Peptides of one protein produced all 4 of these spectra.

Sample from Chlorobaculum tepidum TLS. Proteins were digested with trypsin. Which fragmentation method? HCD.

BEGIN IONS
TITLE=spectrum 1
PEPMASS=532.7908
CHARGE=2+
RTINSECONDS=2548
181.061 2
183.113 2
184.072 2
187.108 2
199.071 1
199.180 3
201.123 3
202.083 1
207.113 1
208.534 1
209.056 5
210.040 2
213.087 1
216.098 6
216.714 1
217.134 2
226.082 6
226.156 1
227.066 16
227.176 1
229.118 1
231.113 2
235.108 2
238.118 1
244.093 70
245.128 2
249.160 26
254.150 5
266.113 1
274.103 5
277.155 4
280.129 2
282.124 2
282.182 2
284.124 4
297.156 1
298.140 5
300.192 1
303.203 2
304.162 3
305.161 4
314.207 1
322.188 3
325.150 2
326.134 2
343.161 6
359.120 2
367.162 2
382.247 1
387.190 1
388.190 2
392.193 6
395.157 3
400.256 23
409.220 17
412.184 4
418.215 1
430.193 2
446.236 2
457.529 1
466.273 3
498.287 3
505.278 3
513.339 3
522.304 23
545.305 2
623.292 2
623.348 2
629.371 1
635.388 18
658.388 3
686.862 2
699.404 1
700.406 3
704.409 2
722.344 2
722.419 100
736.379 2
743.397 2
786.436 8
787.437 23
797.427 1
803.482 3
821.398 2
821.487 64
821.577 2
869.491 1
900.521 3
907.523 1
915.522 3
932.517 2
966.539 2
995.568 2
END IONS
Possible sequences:
- DQVSLISFR [99%]
Interpreted peaks: int SL-18 at 183.113; int VS at 187.108; int LI-28 at 199.180; int SL at 201.123; int SF-28 at 207.113; a(2) at 216.098; b(2)-18 at 226.082; b(2)-17 at 227.066; int LI at 227.176; int SF at 235.108; b(2) at 244.093; int VSL-18 at 282.182; int VSL at 300.192; y(2)-17 at 305.161; int SLI at 314.207; y(2) at 322.188; b(3)-18 at 325.150; b(3)-17 at 326.134; b(3) at 343.161; y(3)-17 at 392.193; y(3) at 409.220; b(4)-18 at 412.184; b(4) at 430.193; y(8)-18^2 at 466.273; y(4)-17 at 505.278; y(4) at 522.304; y(5) at 635.388; y(6)-18 at 704.409; y(6) at 722.419; b(7) at 743.397; y(7)-18 at 803.482; y(7) at 821.487; y(8)-17 at 932.517

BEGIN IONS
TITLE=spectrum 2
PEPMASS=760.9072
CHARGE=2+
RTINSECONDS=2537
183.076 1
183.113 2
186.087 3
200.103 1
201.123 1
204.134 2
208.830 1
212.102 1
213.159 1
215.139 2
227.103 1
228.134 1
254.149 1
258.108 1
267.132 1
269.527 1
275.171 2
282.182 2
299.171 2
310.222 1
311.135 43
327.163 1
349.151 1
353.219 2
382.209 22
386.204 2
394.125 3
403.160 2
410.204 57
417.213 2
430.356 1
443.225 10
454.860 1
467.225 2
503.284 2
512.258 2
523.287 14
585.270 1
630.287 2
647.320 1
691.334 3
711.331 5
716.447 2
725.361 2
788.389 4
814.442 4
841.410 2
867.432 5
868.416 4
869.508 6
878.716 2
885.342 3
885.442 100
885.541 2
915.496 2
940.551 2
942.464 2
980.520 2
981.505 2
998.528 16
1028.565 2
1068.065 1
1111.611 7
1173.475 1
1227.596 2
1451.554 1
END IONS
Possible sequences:
- [Gln->pyro-Glu]-QAQVLLPPSQSVDR [99%]
Interpreted peaks: b(2) at 183.076; int AQ at 200.103; int VL at 213.159; int QV at 228.134; int AQV at 299.171; b(3) at 311.135; a(4) at 382.209; b(4) at 410.204; y(8)^2 at 443.225; b(5) at 523.287; y(6) at 691.334; y(7) at 788.389; y(8)-18 at 867.432; y(8)-17 at 868.416; y(8) at 885.442; y(9)-18 at 980.520; y(9)-17 at 981.505; y(9) at 998.528; y(10) at 1111.611

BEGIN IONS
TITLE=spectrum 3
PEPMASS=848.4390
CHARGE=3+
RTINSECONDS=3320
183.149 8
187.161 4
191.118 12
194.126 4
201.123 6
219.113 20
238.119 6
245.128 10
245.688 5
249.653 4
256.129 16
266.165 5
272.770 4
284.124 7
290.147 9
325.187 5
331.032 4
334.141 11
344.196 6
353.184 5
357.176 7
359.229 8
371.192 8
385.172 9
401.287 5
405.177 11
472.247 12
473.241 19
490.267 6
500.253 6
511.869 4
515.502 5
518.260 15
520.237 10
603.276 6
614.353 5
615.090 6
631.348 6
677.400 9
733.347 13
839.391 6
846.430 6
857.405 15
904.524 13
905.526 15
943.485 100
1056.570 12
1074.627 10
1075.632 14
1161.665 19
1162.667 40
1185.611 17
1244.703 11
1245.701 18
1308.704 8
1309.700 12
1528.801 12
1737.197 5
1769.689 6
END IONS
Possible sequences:
- AFADILPEGTPFVELPLNVTEDR [99%]
Interpreted peaks: a(2) at 191.118; b(2) at 219.113; int GTP-18 at 238.119; int GTP at 256.129; int PEG at 284.124; b(3) at 290.147; int PLN at 325.187; int FAD at 334.141; int PFV at 344.196; int PEGT at 385.172; b(4) at 405.177; y(8)^2 at 472.247; int PFVE at 473.241; a(5) at 490.267; b(5)-18 at 500.253; b(5) at 518.260; y(4) at 520.237; b(6) at 631.348; y(6) at 733.347; y(7) at 846.430; y(8) at 943.485; y(9) at 1056.570; y(10) at 1185.611; y(13) at 1528.801
Further peaks fit a co-eluting peptide: VSSIM[Oxidation]SGLNIFELLR, charge 2, m/z 847.96; its peaks: y(3) at 401.287; y(5) at 677.400; y(7) at 904.524; y(9) at 1074.627; y(10) at 1161.665; y(11) at 1308.704

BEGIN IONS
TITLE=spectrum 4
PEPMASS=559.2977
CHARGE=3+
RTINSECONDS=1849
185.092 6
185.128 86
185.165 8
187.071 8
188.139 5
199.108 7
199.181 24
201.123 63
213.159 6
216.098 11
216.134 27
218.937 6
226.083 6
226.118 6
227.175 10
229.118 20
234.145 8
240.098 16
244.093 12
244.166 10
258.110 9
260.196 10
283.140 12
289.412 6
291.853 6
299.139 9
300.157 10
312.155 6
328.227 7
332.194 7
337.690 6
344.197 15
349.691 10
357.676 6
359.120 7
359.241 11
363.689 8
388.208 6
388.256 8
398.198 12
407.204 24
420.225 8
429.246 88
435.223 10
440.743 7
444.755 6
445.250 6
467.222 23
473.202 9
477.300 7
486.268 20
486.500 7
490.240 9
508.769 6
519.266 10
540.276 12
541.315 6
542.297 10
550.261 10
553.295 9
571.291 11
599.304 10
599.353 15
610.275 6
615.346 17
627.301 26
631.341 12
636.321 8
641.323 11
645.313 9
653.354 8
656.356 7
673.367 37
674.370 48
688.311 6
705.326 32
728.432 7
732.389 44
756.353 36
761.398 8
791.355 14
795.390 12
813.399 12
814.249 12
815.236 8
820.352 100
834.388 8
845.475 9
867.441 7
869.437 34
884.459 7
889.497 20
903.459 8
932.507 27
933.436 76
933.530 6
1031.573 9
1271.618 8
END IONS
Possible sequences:
- EQLHHVSITNEQIK [99%]
Interpreted peaks: b(2)-18 at 240.098; b(2) at 258.110; y(2) at 260.196; b(6)-18^2 at 363.689; y(3) at 388.256; b(7)-18^2 at 407.204; b(4)-18 at 490.240; precursor-18^3 at 553.295; b(10)-18^2 at 571.291; b(5)-18 at 627.301; y(5) at 631.341; b(5) at 645.313; y(11)^2 at 653.354; y(6) at 732.389; b(7)-18 at 813.399; y(7) at 845.475; y(8) at 932.507; y(9) at 1031.573
Further peaks fit a co-eluting peptide: ALLDM[Oxidation]EPGQK, charge 2, m/z 559.28; its peaks: b(2) at 185.128; y(3) at 332.194; y(4) at 429.246; y(6) at 705.326; y(7) at 820.352; y(8) at 933.436

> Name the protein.
Magnesium-chelatase 67 kDa subunit (bchD, Q93SW0).

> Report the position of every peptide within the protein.
AFADILPEGTPFVELPLNVTEDR (45-67), EQLHHVSITNEQIK (206-219), DQVSLISFR (467-475), QAQVLLPPSQSVDR (478-491).

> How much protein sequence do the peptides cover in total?
The peptides include 60 of the 620 residues of the protein (10%).